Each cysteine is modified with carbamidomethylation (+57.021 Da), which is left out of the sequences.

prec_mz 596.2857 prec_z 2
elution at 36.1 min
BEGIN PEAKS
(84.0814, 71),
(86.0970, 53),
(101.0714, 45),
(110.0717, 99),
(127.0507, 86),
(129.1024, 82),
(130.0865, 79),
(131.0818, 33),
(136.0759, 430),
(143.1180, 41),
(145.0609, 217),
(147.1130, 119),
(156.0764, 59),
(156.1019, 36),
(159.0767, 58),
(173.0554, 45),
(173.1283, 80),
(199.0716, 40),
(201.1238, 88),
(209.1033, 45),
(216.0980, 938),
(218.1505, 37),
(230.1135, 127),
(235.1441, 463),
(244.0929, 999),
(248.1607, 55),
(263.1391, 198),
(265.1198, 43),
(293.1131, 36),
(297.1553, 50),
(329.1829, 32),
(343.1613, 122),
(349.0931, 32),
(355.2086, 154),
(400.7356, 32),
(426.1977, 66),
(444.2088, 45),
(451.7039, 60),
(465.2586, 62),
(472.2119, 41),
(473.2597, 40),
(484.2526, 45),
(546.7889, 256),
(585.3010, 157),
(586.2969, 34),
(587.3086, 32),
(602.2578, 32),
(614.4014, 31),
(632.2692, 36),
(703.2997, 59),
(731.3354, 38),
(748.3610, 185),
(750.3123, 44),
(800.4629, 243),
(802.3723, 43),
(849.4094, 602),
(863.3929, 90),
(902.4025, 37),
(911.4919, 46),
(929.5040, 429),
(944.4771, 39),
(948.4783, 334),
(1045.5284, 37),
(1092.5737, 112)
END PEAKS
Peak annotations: y1+ +K (147.1130) | y6+ (750.3123) | y7+ +I (863.3929) | b2+ +SA (159.0767) | b3+ +A (230.1135) | b4+ +V (329.1829) | y1-H2O+ (129.1024) | y1-NH3+ (130.0865) | a2+ (131.0818) | Imm-K-NH3 (84.0814) | Imm-L/I (86.0970) | Imm-Q (101.0714)
ID: SAAVIEQGECK
Confidence: 90%
PTMs: only the fixed ones | Formula: C48H82N14O19S | Theoretical neutral mass: 1190.5601 Da | Bonds covered: 5 of 10 | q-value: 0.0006 | Source protein: PH-interacting protein (Phip, Q8VDD9) | Precursor neutral mass: 1190.557 Da
Probable co-eluting peptide: VYEGERPLTK (2+), giving y2+ (248.1607) | b2+ (263.1391) | y5+ (614.4014) | y7+ (800.4629) | y8+ (929.5040) | b9+ (1045.5284) | y9+ (1092.5737)

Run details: The sample derives from Mus musculus. Sample details: strain: CT26; tumor type: colorectal cancer; extract: membrane-enriched fraction. Proteins were subjected to digestion with trypsin. Spectra were acquired by HCD fragmentation; the instrument was Q Exactive.